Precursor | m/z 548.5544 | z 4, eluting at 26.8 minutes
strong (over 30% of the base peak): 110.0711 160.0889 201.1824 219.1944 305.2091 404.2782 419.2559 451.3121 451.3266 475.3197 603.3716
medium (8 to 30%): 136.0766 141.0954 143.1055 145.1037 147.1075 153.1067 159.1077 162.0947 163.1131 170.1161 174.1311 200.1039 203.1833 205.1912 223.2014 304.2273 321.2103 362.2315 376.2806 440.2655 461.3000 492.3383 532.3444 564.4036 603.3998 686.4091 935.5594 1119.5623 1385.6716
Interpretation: [iTRAQ8plex]-VAQMQEQHELEIK[iTRAQ8plex], probability 99%
Molecular formula: C81[13C]14H159N25[15N]2O29S
Monoisotopic mass: 2190.1928 Da
Cleavages seen: 8 of 12
Protein: Centrosomal protein of 131 kDa (Cep131, Q62036)
Taxon: Mus musculus
Measured neutral mass: 2190.188 Da
Stretches of unproven order: M4-Q7, L10-E11
Peak assignments: immonium H at 110.07 | intact tag at 305.21 | a1 at 376.28 | b1 at 404.28 | y1 at 451.31 | b2 at 475.32 | y2 at 564.40 | b3 at 603.37 | y5 at 935.56 | b7 at 1119.56 | b9 at 1385.67

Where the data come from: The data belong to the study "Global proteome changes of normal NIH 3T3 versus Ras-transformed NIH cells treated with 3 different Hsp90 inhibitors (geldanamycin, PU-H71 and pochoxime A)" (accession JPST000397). This one is from Mus musculus. Recorded for this sample: material: cultured fibroblast cells; time: 24 h treatment; medium: DMEM with 10% fetal bovine serum; mixed in run: normal NIH-3T3 and Ras-transformed NIH-3T3 cells treated with vehicle (DMSO), geldanamycin, PU-H71 or pochoxime A. Proteolysis: trypsin. Which instrument? TripleTOF 5600.